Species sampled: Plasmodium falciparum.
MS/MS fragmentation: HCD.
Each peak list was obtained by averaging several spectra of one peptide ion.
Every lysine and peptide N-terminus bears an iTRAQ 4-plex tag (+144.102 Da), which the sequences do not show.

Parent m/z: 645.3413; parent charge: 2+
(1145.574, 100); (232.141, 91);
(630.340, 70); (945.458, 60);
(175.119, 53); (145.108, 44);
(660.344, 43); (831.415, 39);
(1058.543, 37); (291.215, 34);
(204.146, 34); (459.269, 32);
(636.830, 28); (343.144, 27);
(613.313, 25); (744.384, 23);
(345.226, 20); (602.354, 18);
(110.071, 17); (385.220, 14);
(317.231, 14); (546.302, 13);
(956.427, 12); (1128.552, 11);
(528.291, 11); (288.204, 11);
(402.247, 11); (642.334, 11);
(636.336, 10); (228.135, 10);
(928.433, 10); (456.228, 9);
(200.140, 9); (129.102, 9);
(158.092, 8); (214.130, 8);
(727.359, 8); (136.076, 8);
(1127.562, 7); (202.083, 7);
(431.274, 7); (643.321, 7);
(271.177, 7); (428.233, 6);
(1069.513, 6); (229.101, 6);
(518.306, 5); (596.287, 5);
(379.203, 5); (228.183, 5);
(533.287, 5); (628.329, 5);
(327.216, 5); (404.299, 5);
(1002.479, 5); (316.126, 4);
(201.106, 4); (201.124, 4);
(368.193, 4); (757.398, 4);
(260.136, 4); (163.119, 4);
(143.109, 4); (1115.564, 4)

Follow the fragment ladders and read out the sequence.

The precursor at m/z 645.3413 with charge 2+ has a neutral mass of 1288.668 Da.

From a start of water plus a proton (19.018), the y ions read from the C-terminal end:
y1 175.119: +156.101 = R
y2 288.204: +113.085 = L/I
y3 402.247: +114.043 = N
y4 533.287: +131.040 = M
y5 630.340: +97.053 = P
y6 744.384: +114.044 = N
y7 831.415: +87.031 = S
y8 945.458: +114.043 = N
y9 1058.543: +113.085 = L/I
Mass difference, last y ion to MH+: 231.13 = S with the terminal +144.10

b fragments, read from the N-terminus, starting with one proton (1.007):
b1 232.141: +231.134 = S with the terminal +144.10
b2 345.226: +113.085 = L/I
b3 459.269: +114.043 = N
b4 546.302: +87.033 = S
b5 660.344: +114.042 = N
b6 757.398: +97.054 = P
b8 1002.479: +245.081 = a mass that would fit M + N
b9 1115.564: +113.085 = L/I
Going from the last b ion to the whole peptide (MH+ minus water): 156.10 = R

The peptide that matches is SINSNPMNIR, with a calculated mass of 1288.668 Da. Note that the steps do not separate L from I.

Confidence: 99%
Matched peaks:
whole tag: 145.108
y1-NH3: 158.092
y1: 175.119
internal-IN-CO: 200.140
internal-PM-CO: 201.106
internal-NS: 202.083
a1: 204.146
internal-IN: 228.135
internal-PM: 229.101
b1: 232.141
y2-NH3: 271.177
y2: 288.204
internal-NSN: 316.126
a2: 317.231
b2-H2O: 327.216
internal-NPM: 343.144
b2: 345.226
y3-NH3: 385.220
y3: 402.247
a3: 431.274
internal-PMNI: 456.228
b3: 459.269
a4: 518.306
b4-H2O: 528.291
y4: 533.287
b4: 546.302
y5-NH3: 613.313
y5: 630.340
precursor-H2O^2+: 636.336
precursor-NH3^2+: 636.830
b5-H2O: 642.334
b5-NH3: 643.321
b5: 660.344
y6-NH3: 727.359
y6: 744.384
b6: 757.398
y7: 831.415
y8-NH3: 928.433
y8: 945.458
b8: 1002.479
y9: 1058.543
b9: 1115.564